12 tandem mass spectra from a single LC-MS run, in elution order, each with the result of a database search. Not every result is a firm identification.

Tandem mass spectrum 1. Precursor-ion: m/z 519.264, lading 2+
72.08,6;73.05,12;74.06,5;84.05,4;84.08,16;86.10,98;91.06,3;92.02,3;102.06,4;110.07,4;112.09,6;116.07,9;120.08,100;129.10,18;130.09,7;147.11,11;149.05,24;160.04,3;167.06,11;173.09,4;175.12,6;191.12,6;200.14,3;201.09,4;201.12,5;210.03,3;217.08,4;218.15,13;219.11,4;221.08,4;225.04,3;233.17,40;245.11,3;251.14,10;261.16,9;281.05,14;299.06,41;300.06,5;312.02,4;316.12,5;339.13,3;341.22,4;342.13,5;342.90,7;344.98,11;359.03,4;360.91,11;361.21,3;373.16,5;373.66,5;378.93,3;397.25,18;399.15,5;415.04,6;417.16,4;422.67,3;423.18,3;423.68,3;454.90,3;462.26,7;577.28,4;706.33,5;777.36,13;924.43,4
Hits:
  LFAEDTE[Methyl]AK, medium, 75%
Precursor neutral mass: 1036.513 Da
Assignments: {"120.08": "immonium F", "86.10": "immonium L/I", "233.17": "a2", "129.10": "y1-H2O", "84.08": "immonium K-NH3", "777.36": "y7", "218.15": "y2", "147.11": "y1", "261.16": "b2", "130.09": "y1-NH3", "462.26": "y4", "191.12": "internal-FA-CO", "706.33": "y6", "316.12": "internal-AED", "74.06": "immonium T", "201.12": "y2-NH3", "201.09": "internal-AE", "924.43": "y8", "84.05": "immonium E-H2O", "219.11": "internal-FA", "173.09": "internal-AE-CO", "417.16": "internal-AEDT", "217.08": "internal-DT", "102.06": "immonium E", "577.28": "y5", "200.14": "y2-H2O", "361.21": "y3", "245.11": "internal-TE[Methyl]"}

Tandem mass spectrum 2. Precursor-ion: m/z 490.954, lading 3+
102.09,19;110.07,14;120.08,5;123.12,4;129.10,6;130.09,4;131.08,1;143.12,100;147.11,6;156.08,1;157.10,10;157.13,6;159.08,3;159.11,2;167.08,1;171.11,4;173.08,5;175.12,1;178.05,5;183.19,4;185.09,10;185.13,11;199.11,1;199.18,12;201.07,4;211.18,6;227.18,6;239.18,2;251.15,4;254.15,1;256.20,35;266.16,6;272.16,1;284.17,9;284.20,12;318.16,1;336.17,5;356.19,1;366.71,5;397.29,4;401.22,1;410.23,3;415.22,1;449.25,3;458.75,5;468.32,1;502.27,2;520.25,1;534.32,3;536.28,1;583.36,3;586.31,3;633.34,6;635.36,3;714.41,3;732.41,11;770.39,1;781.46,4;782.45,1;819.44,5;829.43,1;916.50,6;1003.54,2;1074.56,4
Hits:
  [Carbamidomethyl]-ILIASPSPTHIHK, fairly high, 85%
Mods: carbamidomethylation on the N-terminus; Formula: C67H111N19O18; Calculated mass: 1469.8354 Da; Intensity explained: 82%; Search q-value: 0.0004; Precursor neutral mass: 1469.840 Da
Assignments: {"143.12": "a1", "256.20": "a2", "110.07": "immonium H", "284.20": "b2", "199.18": "internal-LI-CO", "732.41": "y6", "185.13": "internal-IA", "157.10": "internal-SP-CO", "185.09": "internal-SP", "284.17": "y2", "157.13": "internal-IA-CO", "266.16": "y2-H2O", "129.10": "y1-H2O", "147.11": "y1", "916.50": "y8", "633.34": "internal-PSPTHI", "227.18": "internal-LI", "366.71": "y6++", "819.44": "y7", "458.75": "y8++", "336.17": "internal-PTH", "397.29": "b3", "171.11": "b1", "251.15": "internal-HI", "130.09": "y1-NH3", "1074.56": "y10", "449.25": "internal-PTHI", "159.08": "internal-AS", "714.41": "y6-H2O", "534.32": "y4", "635.36": "y5", "586.31": "internal-PTHIH", "410.23": "y7++", "502.27": "y9++", "1003.54": "y9", "131.08": "internal-AS-CO", "468.32": "b4", "199.11": "internal-PT", "318.16": "internal-PTH-H2O", "401.22": "y7-H2O++", "272.16": "internal-IAS", "254.15": "internal-IAS-H2O", "167.08": "internal-SP-H2O", "520.25": "internal-PSPTH"}

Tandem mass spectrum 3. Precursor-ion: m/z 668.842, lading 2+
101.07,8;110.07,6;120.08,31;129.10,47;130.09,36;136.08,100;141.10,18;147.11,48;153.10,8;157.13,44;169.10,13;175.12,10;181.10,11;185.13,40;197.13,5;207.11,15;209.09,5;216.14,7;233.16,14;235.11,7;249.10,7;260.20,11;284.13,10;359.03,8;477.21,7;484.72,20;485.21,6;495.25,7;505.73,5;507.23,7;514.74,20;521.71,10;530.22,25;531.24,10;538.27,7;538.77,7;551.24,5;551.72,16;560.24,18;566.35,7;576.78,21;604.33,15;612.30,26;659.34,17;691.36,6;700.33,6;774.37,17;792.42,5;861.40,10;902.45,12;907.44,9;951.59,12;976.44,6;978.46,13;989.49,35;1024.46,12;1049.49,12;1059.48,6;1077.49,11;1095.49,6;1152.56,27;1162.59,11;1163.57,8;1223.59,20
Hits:
  IAYSKDFETLK with a sodium ion in place of a proton (+21.982 Da); the site is not settled, fairly high, 90%
Precursor neutral mass: 1335.669 Da
Assignments: {"136.08": "immonium Y", "147.11": "y1", "129.10": "y1-H2O", "157.13": "a2", "185.13": "b2", "130.09": "y1-NH3", "989.49": "y8", "120.08": "immonium F", "1152.56": "y9", "612.30": "y10++", "576.78": "y9++", "1223.59": "y10", "774.37": "y6", "659.34": "y5", "207.11": "internal-AY-CO", "902.45": "y7", "1049.49": "a9", "260.20": "y2", "1077.49": "b9", "235.11": "internal-AY", "495.25": "y8++", "216.14": "internal-SK", "976.44": "b8", "1059.48": "b9-H2O"}

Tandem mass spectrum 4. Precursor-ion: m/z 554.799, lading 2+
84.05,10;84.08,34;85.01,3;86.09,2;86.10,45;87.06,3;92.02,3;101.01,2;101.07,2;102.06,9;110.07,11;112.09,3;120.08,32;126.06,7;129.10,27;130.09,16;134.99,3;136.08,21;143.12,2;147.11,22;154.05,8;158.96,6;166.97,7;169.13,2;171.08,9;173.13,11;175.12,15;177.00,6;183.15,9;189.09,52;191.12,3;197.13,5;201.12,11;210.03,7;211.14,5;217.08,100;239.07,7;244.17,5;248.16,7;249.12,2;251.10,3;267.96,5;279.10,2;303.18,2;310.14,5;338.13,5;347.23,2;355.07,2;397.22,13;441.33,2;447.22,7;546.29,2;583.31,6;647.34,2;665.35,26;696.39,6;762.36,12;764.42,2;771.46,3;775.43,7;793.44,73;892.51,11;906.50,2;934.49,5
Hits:
  SEVPLVDVTK and a sodium ion in place of a proton (+21.982 Da), position not fixed by the fragments, fairly high, 90%
Precursor neutral mass: 1107.583 Da
Assignments: {"217.08": "b2", "793.44": "y7", "189.09": "a2", "86.10": "immonium L/I", "84.08": "immonium K-NH3", "129.10": "y1-H2O", "147.11": "y1", "130.09": "y1-NH3", "397.22": "y7++", "762.36": "b7", "201.12": "internal-VT", "892.51": "y8", "173.13": "internal-VT-CO", "84.05": "immonium E-H2O", "183.15": "internal-PL-CO", "102.06": "immonium E", "248.16": "y2", "447.22": "internal-PLVD[Cation:Na]", "775.43": "y7-H2O", "583.31": "y5", "696.39": "y6", "197.13": "internal-VP", "211.14": "internal-PL", "338.13": "internal-D[Cation:Na]VT", "169.13": "internal-VP-CO", "647.34": "internal-PLVD[Cation:Na]VT", "546.29": "precursor-NH3++", "347.23": "y3"}

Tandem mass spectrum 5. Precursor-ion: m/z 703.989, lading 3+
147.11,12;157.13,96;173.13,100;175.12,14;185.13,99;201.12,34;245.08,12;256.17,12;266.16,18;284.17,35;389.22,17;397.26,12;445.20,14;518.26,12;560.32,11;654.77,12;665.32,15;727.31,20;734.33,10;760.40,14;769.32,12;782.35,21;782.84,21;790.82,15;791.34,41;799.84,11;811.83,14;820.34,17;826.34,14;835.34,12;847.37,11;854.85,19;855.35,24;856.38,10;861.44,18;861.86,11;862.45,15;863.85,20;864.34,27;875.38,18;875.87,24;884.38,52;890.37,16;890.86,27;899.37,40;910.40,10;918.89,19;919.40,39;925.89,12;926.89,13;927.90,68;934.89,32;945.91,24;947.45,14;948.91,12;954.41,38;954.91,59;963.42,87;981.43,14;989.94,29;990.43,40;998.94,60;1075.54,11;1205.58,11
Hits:
  LAASGEGGLQELSGHFENQK and a calcium ion in place of two protons (+37.947 Da), position not fixed by the fragments, fairly high, 90%
Precursor neutral mass: 2108.945 Da
Assignments: {"173.13": "internal-LS-CO", "185.13": "b2", "157.13": "a2", "963.42": "y18++", "927.90": "y17++", "998.94": "y19++", "954.91": "y18-NH3++", "884.38": "y16++", "791.34": "y14++", "990.43": "y19-NH3++", "919.40": "y17-NH3++", "954.41": "y18-H2O++", "201.12": "internal-LS", "989.94": "y19-H2O++", "875.87": "y16-NH3++", "782.84": "y14-NH3++", "782.35": "y14-H2O++", "918.89": "y17-H2O++", "875.38": "y16-H2O++", "389.22": "y3", "665.32": "y5", "518.26": "y4", "256.17": "b3", "147.11": "y1", "847.37": "y15-NH3++", "734.33": "y12++"}

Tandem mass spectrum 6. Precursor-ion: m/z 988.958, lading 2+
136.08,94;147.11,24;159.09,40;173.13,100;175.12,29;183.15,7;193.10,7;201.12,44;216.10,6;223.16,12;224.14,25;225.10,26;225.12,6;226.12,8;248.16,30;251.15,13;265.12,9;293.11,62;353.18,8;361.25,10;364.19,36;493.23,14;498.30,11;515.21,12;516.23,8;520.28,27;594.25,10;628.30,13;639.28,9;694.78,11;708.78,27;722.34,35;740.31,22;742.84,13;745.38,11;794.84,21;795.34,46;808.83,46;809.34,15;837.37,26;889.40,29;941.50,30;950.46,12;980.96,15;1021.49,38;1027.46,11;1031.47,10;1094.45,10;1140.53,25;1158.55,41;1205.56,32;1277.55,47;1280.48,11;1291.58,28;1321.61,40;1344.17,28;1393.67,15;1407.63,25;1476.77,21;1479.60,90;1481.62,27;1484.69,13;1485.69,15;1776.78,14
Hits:
  SIYEYYHALDSDHLTK plus a sodium ion in place of a proton (+21.982 Da), site not determined, fairly high, 90%
Precursor neutral mass: 1975.901 Da
Assignments: {"173.13": "a2", "136.08": "immonium Y", "1479.60": "b12", "293.11": "internal-YE", "808.83": "b13++", "201.12": "b2", "1158.55": "y10", "1321.61": "y11", "1021.49": "y9", "364.19": "b3", "722.34": "y6", "248.16": "y2", "837.37": "y7", "1140.53": "b9", "147.11": "y1", "740.31": "b12++", "1485.69": "y12 13C", "493.23": "b4", "1776.78": "y14", "1484.69": "y12", "251.15": "internal-HL", "742.84": "y12++", "950.46": "y8", "223.16": "internal-HL-CO", "1027.46": "b8", "498.30": "y4", "361.25": "y3", "265.12": "internal-YE-CO"}

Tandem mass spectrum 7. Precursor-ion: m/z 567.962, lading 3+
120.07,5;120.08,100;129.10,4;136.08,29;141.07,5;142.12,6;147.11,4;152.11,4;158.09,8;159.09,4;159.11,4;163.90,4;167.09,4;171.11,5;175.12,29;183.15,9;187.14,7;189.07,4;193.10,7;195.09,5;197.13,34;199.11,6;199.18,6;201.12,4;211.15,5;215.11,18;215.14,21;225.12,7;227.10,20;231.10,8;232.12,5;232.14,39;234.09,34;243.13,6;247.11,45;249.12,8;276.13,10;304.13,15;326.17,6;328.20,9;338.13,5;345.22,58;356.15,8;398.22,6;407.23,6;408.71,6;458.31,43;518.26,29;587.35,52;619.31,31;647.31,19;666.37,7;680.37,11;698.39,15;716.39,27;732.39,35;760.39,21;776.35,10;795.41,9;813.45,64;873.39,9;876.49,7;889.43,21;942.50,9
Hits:
  KSTDQSLEPERLE[Methyl]R, low, 40%
  KSTDQSLEPE[Methyl]RLER, very low, 35%
  KSTDQSLEPER[Methyl]LER, very low, 15%
The peaks do not settle the modification site.
Precursor neutral mass: 1700.864 Da
Assignments for the first candidate: {"813.45": "y6", "587.35": "y4", "175.12": "y1", "716.39": "y5", "760.39": "b7", "889.43": "b8", "647.31": "b6", "698.39": "y5-H2O", "942.50": "y7", "158.09": "y1-NH3", "398.22": "y6-H2O++", "199.11": "b2-NH3", "407.23": "y6++", "159.09": "b3++"}

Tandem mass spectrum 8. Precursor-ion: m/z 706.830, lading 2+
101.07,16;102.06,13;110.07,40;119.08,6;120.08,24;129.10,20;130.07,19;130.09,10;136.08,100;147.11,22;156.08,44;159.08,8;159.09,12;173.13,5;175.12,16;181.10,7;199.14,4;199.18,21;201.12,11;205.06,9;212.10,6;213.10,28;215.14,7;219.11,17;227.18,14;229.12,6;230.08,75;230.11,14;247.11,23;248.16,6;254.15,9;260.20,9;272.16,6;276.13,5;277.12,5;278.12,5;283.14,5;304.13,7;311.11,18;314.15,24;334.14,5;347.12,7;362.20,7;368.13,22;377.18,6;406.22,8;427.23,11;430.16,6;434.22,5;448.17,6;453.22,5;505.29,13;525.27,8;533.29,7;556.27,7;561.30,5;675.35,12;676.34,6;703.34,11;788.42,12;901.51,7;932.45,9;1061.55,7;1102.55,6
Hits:
  YM[Oxidation]GLTQFELTGH, high, 99%
Mods: oxidation on M2; Formula: C63H93N15O20S; Calculated mass: 1411.6442 Da; Intensity explained: 47%; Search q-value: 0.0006; Precursor neutral mass: 1411.645 Da; Peptide ends: one end was not made by the enzyme
Assignments: {"136.08": "immonium Y", "156.08": "y1", "110.07": "immonium H", "213.10": "y2", "314.15": "y3", "120.08": "immonium F", "247.11": "b2-CH4SO", "368.13": "b3", "311.11": "b2", "101.07": "immonium Q", "102.06": "immonium E", "427.23": "y4", "703.34": "y6", "254.15": "internal-GLT-H2O", "932.45": "y8", "304.13": "b3-CH4SO", "556.27": "y5", "272.16": "internal-GLT", "377.18": "internal-TQF", "1102.55": "y10"}

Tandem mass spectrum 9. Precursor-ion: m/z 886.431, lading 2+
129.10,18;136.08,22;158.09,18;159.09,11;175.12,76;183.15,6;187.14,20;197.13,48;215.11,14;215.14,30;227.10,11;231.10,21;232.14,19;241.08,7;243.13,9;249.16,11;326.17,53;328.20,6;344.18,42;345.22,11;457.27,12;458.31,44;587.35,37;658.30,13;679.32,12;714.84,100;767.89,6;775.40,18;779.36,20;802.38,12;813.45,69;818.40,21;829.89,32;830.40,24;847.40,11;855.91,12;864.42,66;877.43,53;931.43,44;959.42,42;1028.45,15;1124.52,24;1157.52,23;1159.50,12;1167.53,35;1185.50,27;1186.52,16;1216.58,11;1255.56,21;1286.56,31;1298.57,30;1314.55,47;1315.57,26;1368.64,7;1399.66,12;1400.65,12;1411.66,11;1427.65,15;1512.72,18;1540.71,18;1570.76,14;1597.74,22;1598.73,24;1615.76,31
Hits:
  ITELMGYEPEELLGR plus a sodium ion in place of a proton (+21.982 Da), site not determined, fairly high, 90%
Precursor neutral mass: 1770.847 Da
Assignments: {"714.84": "y12++", "175.12": "y1", "813.45": "y7", "326.17": "b3-H2O", "877.43": "precursor-H2O++", "197.13": "b2-H2O", "1314.55": "b11", "931.43": "a8", "458.31": "y4", "344.18": "b3", "959.42": "b8", "587.35": "y5", "1167.53": "y10-NH3", "829.89": "y14++", "1286.56": "a11", "215.14": "b2", "1298.57": "y11-NH3", "1185.50": "b10", "1598.73": "b14 13C", "1157.52": "a10", "136.08": "immonium Y", "1597.74": "b14", "231.10": "internal-TE", "187.14": "a2", "779.36": "y13++", "232.14": "y2", "1540.71": "b13", "158.09": "y1-NH3", "1512.72": "a13", "1427.65": "b12", "215.11": "y2-NH3", "658.30": "y11++", "457.27": "b4", "1411.66": "y12-NH3", "227.10": "internal-PE", "345.22": "y3", "243.13": "internal-EL", "328.20": "y3-NH3"}

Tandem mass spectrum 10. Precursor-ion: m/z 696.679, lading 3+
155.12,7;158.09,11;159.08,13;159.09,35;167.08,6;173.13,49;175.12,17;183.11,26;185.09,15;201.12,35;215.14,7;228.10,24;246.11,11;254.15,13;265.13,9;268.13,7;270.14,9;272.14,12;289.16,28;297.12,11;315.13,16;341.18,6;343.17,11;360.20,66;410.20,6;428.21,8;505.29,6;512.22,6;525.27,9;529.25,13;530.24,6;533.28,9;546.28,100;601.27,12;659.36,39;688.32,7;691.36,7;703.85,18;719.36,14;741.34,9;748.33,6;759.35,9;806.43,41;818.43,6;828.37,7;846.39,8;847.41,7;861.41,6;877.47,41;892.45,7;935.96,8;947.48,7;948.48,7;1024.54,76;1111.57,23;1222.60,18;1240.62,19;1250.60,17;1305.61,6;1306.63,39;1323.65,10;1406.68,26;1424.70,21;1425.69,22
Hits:
  LSASSLTM[Carbamidomethyl]ESFAFLWAGGR, medium, 70%
Precursor neutral mass: 2087.015 Da
Assignments: {"546.28": "y5", "1024.54": "y9", "360.20": "y4", "173.13": "a2", "806.43": "y7", "877.47": "y8", "659.36": "y6", "201.12": "b2", "159.09": "immonium W", "289.16": "y3", "183.11": "b2-H2O", "228.10": "internal-SAS-H2O", "1111.57": "y10", "1240.62": "y11", "1222.60": "y11-H2O", "175.12": "y1", "529.25": "y5-NH3", "159.08": "internal-SA", "254.15": "b3-H2O", "272.14": "y3-NH3", "158.09": "y1-NH3", "343.17": "y4-NH3", "246.11": "internal-SAS", "265.13": "y5-NH3++", "428.21": "b5-H2O", "215.14": "internal-LT", "341.18": "b4-H2O"}

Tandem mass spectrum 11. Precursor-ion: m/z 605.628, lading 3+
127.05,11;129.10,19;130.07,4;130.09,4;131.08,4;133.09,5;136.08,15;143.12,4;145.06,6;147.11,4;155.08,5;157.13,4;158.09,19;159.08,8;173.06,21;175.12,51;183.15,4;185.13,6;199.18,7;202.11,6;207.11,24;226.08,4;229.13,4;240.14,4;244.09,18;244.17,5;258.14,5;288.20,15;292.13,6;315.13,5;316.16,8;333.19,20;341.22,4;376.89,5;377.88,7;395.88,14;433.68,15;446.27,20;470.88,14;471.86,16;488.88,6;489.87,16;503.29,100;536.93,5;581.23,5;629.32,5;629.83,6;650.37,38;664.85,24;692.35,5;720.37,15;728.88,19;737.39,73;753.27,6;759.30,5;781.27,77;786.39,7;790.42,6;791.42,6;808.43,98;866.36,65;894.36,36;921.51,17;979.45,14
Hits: unassigned
Precursor neutral mass: 1813.862 Da

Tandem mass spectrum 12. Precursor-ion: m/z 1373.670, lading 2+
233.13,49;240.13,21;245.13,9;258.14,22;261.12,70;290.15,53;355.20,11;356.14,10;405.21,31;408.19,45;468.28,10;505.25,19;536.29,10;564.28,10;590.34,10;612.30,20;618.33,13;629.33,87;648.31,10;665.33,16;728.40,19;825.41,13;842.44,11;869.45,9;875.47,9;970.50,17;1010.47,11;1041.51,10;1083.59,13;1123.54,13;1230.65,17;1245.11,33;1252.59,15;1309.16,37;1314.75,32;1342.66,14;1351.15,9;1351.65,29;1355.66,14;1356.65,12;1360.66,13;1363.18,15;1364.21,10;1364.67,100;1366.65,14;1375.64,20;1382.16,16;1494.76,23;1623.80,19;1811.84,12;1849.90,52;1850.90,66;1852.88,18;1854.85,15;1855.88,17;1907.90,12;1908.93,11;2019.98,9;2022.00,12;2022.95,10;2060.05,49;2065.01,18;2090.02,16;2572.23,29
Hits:
  EKPYFPIPEEYTFIQNVPLEDR and a sodium ion in place of a proton (+21.982 Da), position not fixed by the fragments, fairly high, 90%
Precursor neutral mass: 2745.325 Da
Assignments: {"1364.67": "precursor-H2O++", "629.33": "y5", "261.12": "internal-PY", "290.15": "y2", "233.13": "internal-PY-CO", "408.19": "internal-PYF", "1309.16": "y21++", "1245.11": "y20++", "2572.23": "b21", "1494.76": "y12", "258.14": "b2", "240.13": "b2-H2O", "612.30": "y5-NH3", "505.25": "internal-PYFP", "1623.80": "y13", "728.40": "y6", "2065.01": "y17-NH3", "1230.65": "y10", "970.50": "y8", "665.33": "b5", "1854.85": "y15-NH3", "1252.59": "b10", "1123.54": "b9", "618.33": "internal-PYFPI", "825.41": "y7-NH3", "1083.59": "y9", "842.44": "y7", "355.20": "b3", "1041.51": "y17++", "648.31": "b5-NH3", "536.29": "internal-KPYF", "875.47": "b7", "245.13": "internal-FP"}

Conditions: Material from Homo sapiens was analysed. Digest: trypsin. The mass spectrometer used was Q Exactive, with HCD as the fragmentation method.